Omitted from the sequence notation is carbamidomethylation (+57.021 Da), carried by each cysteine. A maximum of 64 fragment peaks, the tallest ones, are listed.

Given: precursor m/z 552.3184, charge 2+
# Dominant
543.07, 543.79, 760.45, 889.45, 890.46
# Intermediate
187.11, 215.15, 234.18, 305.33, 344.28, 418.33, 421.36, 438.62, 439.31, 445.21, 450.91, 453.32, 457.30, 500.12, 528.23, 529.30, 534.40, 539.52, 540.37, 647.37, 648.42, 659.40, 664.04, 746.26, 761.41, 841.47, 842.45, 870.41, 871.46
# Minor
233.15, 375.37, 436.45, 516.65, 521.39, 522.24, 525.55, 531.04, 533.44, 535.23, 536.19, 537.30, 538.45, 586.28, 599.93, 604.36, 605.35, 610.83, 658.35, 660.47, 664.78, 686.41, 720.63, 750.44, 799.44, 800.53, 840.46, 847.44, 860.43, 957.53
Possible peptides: {"TLETLQIASK": 0.99}
Calculated mass: 1102.6234 Da; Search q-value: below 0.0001; Stretches of unproven order: T1-L2, L5-Q6
What each peak is:
m/z 543.07: precursor-H2O 2+
m/z 889.45: y8
m/z 890.46: y8 13C
m/z 760.45: y7
m/z 187.11: a2
m/z 215.15: b2
m/z 540.37: b5-H2O
m/z 870.41: b8
m/z 529.30: y5-NH3
m/z 659.40: y6
m/z 445.21: b4
m/z 234.18: y2
m/z 528.23: y5-H2O
m/z 344.28: b3
m/z 418.33: y4
m/z 761.41: y7 13C
m/z 686.41: b6
m/z 660.47: y6 13C
m/z 799.44: b7
m/z 658.35: a6
m/z 957.53: b9

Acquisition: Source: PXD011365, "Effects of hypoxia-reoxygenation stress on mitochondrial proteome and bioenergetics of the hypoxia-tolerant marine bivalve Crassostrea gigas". Material from Magallana gigas was analysed. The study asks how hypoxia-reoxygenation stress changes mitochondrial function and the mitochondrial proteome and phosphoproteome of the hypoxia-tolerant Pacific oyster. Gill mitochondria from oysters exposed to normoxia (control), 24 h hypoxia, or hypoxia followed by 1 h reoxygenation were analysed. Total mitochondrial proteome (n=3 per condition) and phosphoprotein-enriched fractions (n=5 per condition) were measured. Sample details: material: gill mitochondria; extract: phosphoprotein-enriched mitochondrial proteins. Protein digestion was performed with trypsin. Expect fragment mass errors of up to 0.5 m/z.